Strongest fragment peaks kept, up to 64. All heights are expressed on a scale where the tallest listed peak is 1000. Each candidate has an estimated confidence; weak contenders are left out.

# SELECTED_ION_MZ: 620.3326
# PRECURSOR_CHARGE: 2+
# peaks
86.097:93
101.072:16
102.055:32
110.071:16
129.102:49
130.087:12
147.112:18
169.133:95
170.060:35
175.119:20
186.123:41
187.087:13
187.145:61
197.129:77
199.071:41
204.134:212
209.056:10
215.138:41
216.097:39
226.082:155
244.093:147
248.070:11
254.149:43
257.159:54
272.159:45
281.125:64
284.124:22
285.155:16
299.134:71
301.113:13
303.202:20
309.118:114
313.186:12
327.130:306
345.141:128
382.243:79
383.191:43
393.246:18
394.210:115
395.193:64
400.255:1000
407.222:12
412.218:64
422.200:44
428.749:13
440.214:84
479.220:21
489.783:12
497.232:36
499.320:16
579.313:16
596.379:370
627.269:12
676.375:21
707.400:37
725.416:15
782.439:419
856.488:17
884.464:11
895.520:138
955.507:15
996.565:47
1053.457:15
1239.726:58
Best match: ENTLGEPVPVGK
Chance of being right: 0.99
Elemental formula: C54H90N14O19
Calculated monoisotopic mass: 1238.6507 Da
Mass error: -0.0 ppm
Cleavages seen: 10 of 11
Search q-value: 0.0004
Precursor neutral mass: 1238.651 Da
Residues the ladder does not order: E1-N2
Marked peaks: 147.112 is y1, 204.134 is y2, 303.202 is y3, 400.255 is y4, 499.320 is y5, 596.379 is y6, 725.416 is y7, 782.439 is y8, 895.520 is y9, 996.565 is y10, 244.093 is b2, 345.141 is b3, 129.102 is y1-H2O, 130.087 is y1-NH3, 186.123 is y2-H2O, 382.243 is y4-H2O, 707.400 is y7-H2O, 489.783 is y10-H2O(2+), 226.082 is b2-H2O, 327.130 is b3-H2O, 440.214 is b4-H2O, 497.232 is b5-H2O, 627.269 is b6-NH3, 102.055 is a1, 216.097 is a2, 169.133 is int(PV-CO), 187.145 is int(TL-CO), 197.129 is int(PV), 215.138 is int(TL), 254.149 is int(PVG), 272.159 is int(TLG), 284.124 is int(GEP), 383.191 is int(GEPV), 393.246 is int(PVPV), 86.097 is immonium L/I

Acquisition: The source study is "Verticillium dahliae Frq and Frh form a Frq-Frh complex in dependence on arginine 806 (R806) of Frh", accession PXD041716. Biological source: Verticillium dahliae JR2. Sample conditions: strain: JR2; material: mycelium; medium: simulated xylem medium; time: 2 days; extract: GFP pull-down eluate. The proteins were cleaved with trypsin. The instrument was Q Exactive HF. Peaks come from MaxQuant's processed lists, in which most multiply charged fragments are given as 1+.